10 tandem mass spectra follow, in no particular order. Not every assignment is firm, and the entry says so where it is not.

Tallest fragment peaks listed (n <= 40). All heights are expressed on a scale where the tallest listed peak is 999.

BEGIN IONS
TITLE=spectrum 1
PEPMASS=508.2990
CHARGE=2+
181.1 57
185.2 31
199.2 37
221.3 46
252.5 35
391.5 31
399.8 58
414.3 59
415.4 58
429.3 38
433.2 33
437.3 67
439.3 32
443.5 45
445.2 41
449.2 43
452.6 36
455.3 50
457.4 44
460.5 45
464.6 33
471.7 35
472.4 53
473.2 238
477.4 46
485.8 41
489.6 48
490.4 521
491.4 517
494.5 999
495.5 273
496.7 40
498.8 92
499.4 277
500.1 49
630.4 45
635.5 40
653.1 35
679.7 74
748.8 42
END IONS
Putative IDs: none found
Precursor neutral mass: 1014.583 Da

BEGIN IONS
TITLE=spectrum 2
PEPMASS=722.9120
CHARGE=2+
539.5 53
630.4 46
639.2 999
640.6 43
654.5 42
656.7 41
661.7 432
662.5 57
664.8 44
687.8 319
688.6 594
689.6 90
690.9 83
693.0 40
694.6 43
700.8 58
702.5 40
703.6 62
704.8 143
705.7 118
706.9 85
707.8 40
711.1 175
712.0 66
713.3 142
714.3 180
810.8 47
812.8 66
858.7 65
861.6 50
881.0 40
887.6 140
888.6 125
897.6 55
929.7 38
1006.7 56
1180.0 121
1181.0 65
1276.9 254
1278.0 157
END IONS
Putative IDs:
1. APPPANSPLVGSLPK - tentative
Precursor neutral mass: 1443.809 Da
Fragment matches: 639.2 -> y13(2+), 687.8 -> y14(2+), 714.3 -> precursor-18(2+), 810.8 -> y8, 897.6 -> y9, 1180.0 -> y12, 1181.0 -> y12 iso1, 1276.9 -> y13, 1278.0 -> y13 iso1

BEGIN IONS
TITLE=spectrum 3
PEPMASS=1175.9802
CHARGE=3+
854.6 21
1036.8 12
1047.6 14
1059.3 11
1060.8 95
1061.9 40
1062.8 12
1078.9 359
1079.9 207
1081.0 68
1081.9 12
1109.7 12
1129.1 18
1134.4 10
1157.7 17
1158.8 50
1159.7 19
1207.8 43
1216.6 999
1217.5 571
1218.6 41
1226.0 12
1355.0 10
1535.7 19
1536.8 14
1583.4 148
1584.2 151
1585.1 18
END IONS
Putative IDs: not identified
Precursor neutral mass: 3524.919 Da

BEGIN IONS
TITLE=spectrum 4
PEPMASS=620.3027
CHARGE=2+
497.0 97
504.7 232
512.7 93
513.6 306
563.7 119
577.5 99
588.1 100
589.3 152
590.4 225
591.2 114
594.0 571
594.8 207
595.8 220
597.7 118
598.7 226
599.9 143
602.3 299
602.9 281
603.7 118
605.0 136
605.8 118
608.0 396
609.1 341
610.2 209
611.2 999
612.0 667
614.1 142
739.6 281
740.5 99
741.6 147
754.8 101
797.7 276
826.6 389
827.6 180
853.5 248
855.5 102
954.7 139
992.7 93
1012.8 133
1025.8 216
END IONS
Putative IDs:
1. LTAQSGSGESFR - tentative
Precursor neutral mass: 1238.591 Da
Fragment matches: 513.6 -> y10(2+), 611.2 -> precursor-18(2+), 739.6 -> y7, 740.5 -> y7 iso1, 826.6 -> y8, 827.6 -> y8 iso1, 954.7 -> y9, 1025.8 -> y10

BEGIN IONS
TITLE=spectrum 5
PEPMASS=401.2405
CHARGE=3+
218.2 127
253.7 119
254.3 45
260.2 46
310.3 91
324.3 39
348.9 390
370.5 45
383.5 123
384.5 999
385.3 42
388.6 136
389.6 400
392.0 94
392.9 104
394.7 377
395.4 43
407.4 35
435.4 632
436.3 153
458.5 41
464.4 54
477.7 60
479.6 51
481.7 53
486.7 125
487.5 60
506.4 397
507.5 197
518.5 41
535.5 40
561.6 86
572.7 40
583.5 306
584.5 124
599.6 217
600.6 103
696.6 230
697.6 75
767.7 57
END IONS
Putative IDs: unassigned
Precursor neutral mass: 1200.700 Da

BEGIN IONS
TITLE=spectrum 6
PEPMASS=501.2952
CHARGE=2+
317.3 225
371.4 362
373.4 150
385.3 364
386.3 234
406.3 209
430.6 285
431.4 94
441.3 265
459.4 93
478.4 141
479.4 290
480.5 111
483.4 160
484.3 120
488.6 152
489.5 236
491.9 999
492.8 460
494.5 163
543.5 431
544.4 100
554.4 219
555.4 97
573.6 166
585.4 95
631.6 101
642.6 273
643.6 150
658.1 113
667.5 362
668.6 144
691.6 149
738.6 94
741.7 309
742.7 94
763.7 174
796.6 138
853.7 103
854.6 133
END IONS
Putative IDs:
1. EMVVLLAAR - good
Precursor neutral mass: 1000.576 Da
Fragment matches: 317.3 -> y3, 371.4 -> y7(2+), 430.6 -> y4, 431.4 -> y4 iso1, 441.3 -> b4-18, 459.4 -> b4, 491.9 -> precursor-18(2+), 543.5 -> y5, 544.4 -> y5 iso1, 554.4 -> b5-18, 555.4 -> b5-18 iso1, 642.6 -> y6, 643.6 -> y6 iso1, 667.5 -> b6-18, 668.6 -> b6-18 iso1, 738.6 -> b7-18, 741.7 -> y7, 742.7 -> y7 iso1

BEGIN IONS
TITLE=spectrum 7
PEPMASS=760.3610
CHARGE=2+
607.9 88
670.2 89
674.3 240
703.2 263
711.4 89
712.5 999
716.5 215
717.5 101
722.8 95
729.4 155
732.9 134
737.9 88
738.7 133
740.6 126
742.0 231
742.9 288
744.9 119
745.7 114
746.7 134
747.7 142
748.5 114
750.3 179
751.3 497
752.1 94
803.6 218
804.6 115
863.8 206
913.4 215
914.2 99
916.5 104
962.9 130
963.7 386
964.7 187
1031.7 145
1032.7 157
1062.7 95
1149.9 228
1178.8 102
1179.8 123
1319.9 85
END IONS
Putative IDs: none found
Precursor neutral mass: 1518.707 Da

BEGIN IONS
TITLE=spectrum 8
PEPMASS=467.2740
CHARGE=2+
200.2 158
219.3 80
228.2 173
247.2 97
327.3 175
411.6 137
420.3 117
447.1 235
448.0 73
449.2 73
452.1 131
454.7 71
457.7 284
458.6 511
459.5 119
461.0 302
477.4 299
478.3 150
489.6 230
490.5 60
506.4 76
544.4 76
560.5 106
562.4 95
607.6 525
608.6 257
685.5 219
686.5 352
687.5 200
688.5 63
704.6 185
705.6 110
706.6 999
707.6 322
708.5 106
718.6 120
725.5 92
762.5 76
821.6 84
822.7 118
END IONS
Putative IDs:
1. NLVTYPVK - tentative
Precursor neutral mass: 932.533 Da
Fragment matches: 200.2 -> a2, 228.2 -> b2, 327.3 -> b3, 458.6 -> precursor-18(2+), 506.4 -> y4, 607.6 -> y5, 608.6 -> y5 iso1, 706.6 -> y6, 707.6 -> y6 iso1

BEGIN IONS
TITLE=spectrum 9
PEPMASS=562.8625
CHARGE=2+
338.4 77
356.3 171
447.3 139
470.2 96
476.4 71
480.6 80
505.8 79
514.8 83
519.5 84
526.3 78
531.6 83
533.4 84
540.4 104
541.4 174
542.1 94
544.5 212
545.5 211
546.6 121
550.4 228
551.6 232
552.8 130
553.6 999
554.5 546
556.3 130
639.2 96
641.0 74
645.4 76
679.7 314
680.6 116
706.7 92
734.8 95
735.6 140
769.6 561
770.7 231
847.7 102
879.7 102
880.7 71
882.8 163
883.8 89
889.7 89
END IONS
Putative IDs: no confident match
Precursor neutral mass: 1123.710 Da

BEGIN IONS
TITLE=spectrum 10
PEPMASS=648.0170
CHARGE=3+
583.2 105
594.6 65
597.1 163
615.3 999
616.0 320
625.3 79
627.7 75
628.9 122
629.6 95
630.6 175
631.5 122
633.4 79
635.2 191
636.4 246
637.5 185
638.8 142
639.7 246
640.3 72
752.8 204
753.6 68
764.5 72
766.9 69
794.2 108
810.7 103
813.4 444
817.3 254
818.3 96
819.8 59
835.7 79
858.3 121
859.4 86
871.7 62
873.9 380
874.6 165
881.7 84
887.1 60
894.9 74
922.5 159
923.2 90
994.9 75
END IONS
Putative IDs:
1. VPLEEVVDLIADMSAGKR - fair
Precursor neutral mass: 1941.029 Da
Fragment matches: 615.3 -> y17(3+), 752.8 -> y14(2+), 764.5 -> y7, 817.3 -> y8-18 or y15(2+), 873.9 -> y16(2+), 922.5 -> y17(2+)

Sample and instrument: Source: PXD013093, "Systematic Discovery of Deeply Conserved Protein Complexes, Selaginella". Source species: Selaginella moellendorffii. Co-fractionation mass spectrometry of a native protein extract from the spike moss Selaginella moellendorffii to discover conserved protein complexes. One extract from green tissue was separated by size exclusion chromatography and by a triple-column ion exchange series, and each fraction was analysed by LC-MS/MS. Digestion enzyme: trypsin. Source instrument: Orbitrap Fusion Lumos. MS2 resolution: low (0.5 m/z tolerance).